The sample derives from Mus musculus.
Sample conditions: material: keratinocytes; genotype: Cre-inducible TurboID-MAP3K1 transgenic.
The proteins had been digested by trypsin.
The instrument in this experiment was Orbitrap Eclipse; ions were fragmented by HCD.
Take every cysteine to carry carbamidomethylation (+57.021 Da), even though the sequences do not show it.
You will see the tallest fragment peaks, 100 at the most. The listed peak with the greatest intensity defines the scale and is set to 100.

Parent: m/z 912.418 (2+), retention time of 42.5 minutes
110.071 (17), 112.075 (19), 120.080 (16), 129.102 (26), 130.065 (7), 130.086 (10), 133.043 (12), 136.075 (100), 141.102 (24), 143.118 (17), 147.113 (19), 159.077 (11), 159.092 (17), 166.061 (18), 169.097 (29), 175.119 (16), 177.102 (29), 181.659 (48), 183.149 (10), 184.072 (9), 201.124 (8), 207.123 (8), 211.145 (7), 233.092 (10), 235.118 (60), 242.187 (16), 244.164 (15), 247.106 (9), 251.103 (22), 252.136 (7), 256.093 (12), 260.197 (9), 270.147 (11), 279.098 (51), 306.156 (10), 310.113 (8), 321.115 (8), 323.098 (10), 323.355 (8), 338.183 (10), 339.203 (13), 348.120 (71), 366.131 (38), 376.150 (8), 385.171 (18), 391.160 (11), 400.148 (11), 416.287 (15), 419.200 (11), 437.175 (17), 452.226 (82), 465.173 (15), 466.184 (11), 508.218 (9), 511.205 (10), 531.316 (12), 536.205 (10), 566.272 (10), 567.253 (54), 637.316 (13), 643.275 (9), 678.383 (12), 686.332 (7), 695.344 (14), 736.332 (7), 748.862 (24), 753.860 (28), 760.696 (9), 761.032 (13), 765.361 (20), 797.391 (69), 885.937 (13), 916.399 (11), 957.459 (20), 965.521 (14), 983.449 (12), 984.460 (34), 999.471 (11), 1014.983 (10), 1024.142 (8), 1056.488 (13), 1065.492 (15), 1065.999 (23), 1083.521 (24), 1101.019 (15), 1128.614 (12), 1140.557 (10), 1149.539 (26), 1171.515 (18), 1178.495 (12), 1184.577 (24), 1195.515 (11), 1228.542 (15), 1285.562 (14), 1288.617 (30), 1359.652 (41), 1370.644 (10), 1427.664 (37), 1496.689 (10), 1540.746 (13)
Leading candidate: DDPHACYSTVFDK[Formyl]LK [90%]
Mods: formylation on K13
Theoretical neutral mass: 1822.8196 Da
Intensity explained: 27%
Bonds covered: 11 of 14
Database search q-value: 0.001
Source protein: Albumin (ALB, P02769)
Location: 387-401
Species: Bos taurus
Neutral mass: 1822.821 Da
Order not fixed by the main ion series: S8-V10
Labelled peaks: 136.075 (immonium Y) | 797.391 (y13 2+) | 1359.652 (y11) | 1288.617 (y10) | 129.102 (y1-H2O) | 748.862 (y12 2+) | 147.113 (y1) | 110.071 (immonium H) | 120.080 (immonium F) | 242.187 (y2-H2O) | 416.287 (y3) | 465.173 (b4) | 965.521 (y8) | 1128.614 (y9) | 531.316 (y4) | 678.383 (y5) | 133.043 (immonium C(cam)) | 466.184 (int(PHAC)) | 130.086 (y1-NH3) | 536.205 (b5) | 306.156 (int(PHA)) | 260.197 (y2) | 508.218 (a5)